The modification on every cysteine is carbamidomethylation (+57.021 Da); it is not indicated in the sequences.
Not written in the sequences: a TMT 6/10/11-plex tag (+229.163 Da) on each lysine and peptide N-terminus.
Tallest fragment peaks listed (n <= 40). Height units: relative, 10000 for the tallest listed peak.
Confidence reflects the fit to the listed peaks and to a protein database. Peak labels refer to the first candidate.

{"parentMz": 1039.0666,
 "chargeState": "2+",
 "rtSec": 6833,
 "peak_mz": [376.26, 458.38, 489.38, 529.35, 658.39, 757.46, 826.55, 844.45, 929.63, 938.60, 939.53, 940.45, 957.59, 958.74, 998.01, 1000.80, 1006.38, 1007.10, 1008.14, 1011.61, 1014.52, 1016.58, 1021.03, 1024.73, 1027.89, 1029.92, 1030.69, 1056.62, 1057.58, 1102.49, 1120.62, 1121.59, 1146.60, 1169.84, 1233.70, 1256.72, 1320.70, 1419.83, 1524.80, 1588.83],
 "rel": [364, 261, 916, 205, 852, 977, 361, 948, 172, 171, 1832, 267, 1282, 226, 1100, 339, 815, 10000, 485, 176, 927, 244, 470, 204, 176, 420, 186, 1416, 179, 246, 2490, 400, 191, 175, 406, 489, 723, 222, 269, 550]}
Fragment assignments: y8 = 1120.62, b7-H2O = 939.53, b7 = 957.59, b5 = 757.46, b6 = 844.45, y2 = 489.38, b4 = 658.39, y10 = 1320.70, b13 = 1588.83, y9 = 1233.70, y8 M+1 = 1121.59, y1 = 376.26, b6-H2O = 826.55, b7-H2O M+1 = 940.45, b2 = 458.38, y8-H2O = 1102.49, b7 M+1 = 958.74, y11 = 1419.83, b3 = 529.35
Hits:
1. VEAEVSLPSM(ox)QGDLK (98%)
PTMs: oxidation on M10; Formula: C84[13C]8H155N19[15N]2O30S; Backbone bonds with an ion: 8 of 14; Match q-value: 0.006; Protein match: Protein AHNAK2 (AHNAK2, Q8IVF2); Organism: Homo sapiens

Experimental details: The sample was sourced from Homo sapiens. The digesting enzyme was trypsin. Peptides were fragmented with CID and the spectra were recorded on Orbitrap Fusion. Fragment m/z values are accurate only to about 0.5.